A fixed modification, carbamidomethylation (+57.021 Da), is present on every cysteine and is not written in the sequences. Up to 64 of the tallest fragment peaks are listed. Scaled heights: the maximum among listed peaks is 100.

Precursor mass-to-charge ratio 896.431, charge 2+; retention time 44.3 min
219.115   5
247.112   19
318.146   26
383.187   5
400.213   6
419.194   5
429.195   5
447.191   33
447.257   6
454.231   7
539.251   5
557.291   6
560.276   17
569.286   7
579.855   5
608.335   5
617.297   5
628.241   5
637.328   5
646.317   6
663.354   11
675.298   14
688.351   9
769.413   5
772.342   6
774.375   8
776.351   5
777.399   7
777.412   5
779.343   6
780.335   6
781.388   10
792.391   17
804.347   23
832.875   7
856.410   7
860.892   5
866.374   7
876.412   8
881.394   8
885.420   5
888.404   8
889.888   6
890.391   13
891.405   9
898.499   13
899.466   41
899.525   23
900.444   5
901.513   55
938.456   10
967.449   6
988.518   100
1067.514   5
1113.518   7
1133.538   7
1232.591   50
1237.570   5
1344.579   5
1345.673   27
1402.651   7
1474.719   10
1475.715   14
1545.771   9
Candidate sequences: {"M[Oxidation]VAELDEPVEQNFVR": "very strong, 99%"}
Mods: oxidation on M1 | Calculated mass: 1790.8509 Da | Bond coverage: 8 of 14 | Residues the ladder does not order: M1-V2, P8-V9, Q11-R15
Annotated peaks: 219.115 = a2, 247.112 = b2, 318.146 = b3, 419.194 = a4, 429.195 = int. AELD, 447.191 = b4, 454.231 = int. PVEQ, 560.276 = b5, 663.354 = y5, 675.298 = b6, 774.375 = y6-H2O, 776.351 = a7, 792.391 = y6, 804.347 = b7, 988.518 = y8, 1232.591 = y10, 1345.673 = y11, 1474.719 = y12, 1475.715 = y12 isotope, 1545.771 = y13

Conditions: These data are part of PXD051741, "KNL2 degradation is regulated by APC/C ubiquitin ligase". This one is from Arabidopsis thaliana. The study asks how the kinetochore protein KNL2 is degraded in Arabidopsis and tests the role of the APC/C ubiquitin ligase. Tagged KNL2 was affinity-purified from Arabidopsis suspension cells, and the co-purified proteins were identified by gel-based LC-MS/MS to find interaction partners, including ubiquitin-pathway proteins. Recorded for this sample: extract: IgG bead affinity purification, in-gel tryptic digest. Proteolysis was carried out with trypsin. Data acquired on maXis.